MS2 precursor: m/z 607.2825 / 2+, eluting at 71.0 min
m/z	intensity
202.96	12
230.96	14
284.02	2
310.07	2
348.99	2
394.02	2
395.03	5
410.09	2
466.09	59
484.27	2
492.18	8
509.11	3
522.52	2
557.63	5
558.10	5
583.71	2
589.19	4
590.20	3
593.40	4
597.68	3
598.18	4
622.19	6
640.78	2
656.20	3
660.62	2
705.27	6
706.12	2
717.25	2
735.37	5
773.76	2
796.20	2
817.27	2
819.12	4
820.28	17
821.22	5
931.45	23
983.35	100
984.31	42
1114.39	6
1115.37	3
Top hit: VMYDFYFTK
Conf.: very strong, 99%
Mods: none
Chemical formula: C60H80N10O15S
Explained intensity: 64%
Cleavages seen: 6 of 8
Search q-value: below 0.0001
Neutral mass: 1212.550 Da
Residues the ladder does not order: F7-K9
Ion assignments:
- 202.96: a2
- 230.96: b2
- 394.02: b3
- 395.03: y3
- 509.11: b4
- 557.63: y8(2+)
- 558.10: y4
- 598.18: p-18(2+)
- 656.20: b5
- 705.27: y5
- 706.12: y5+i
- 819.12: b6
- 820.28: y6
- 821.22: y6+i
- 983.35: y7
- 984.31: y7+i
- 1114.39: y8
- 1115.37: y8+i

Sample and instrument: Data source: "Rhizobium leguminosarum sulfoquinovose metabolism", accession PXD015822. The sample under study is from Rhizobium cf. leguminosarum. Experimental condition: material: whole cell lysate; treatment: sulfoquinovose. Peptides were generated by digestion with trypsin. Acquisition details: instrument LTQ Orbitrap Elite, fragmentation CID. Fragment m/z values are accurate only to about 0.5.